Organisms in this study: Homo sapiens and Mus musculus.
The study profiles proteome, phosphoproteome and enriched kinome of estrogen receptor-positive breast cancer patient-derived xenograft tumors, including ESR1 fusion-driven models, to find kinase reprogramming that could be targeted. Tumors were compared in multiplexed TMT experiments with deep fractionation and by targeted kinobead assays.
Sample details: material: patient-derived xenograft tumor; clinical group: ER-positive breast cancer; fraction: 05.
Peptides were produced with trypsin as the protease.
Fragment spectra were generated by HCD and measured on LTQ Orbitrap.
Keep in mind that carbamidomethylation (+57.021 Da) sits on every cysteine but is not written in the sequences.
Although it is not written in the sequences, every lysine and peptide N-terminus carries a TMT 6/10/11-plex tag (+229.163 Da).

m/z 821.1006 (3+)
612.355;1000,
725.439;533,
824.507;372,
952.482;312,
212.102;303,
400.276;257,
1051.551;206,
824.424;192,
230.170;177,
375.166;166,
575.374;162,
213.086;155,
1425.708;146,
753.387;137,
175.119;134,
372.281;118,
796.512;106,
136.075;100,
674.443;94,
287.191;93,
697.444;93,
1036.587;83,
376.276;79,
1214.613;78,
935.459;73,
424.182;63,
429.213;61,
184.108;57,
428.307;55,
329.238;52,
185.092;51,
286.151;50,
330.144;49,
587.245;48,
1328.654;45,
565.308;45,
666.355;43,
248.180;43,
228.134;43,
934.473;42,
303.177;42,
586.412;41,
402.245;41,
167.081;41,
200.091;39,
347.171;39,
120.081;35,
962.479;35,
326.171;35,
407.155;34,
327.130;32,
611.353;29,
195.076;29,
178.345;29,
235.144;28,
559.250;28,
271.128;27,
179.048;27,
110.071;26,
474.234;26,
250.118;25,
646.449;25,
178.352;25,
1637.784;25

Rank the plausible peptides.
GLPDLVPDPNYVQASTYVQR (99%)

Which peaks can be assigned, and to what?
612.355: b4, 725.439: b5, 824.507: b6, 952.482: y8, 212.102: internal-PN, 400.276: b2, 1051.551: y9, 824.424: y7, 230.170: cleaved tag, 375.166: internal-PNY, 213.086: internal-PD, 1425.708: y12, 753.387: y6, 175.119: y1, 372.281: a2, 796.512: a6, 136.075: immonium Y, 287.191: b1, 697.444: a5, 1036.587: b8, 1214.613: y10, 935.459: y8-NH3, 424.182: internal-PDPN, 184.108: internal-PN-CO, 185.092: internal-PD-CO, 286.151: y2-NH3, 587.245: internal-PDPNY, 1328.654: y11, 565.308: y4, 666.355: y5, 228.134: internal-VQ, 934.473: y8-H2O, 303.177: y2, 402.245: y3, 326.171: internal-LPD, 327.130: internal-DPN, 474.234: internal-PNYV, 1637.784: y14

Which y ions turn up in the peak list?
y1, y2, y3, y4, y5, y6, y7, y8, y9, y10, y11, y12 and y14.

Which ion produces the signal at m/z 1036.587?
The peak at m/z 1036.587 is b8: the first 8 residues (GLPDLVPD), charge 1+.

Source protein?
Lysyl oxidase homolog 1 (LOXL1, Q08397, Homo sapiens), residues 368 to 387 (shared; other genes: 1).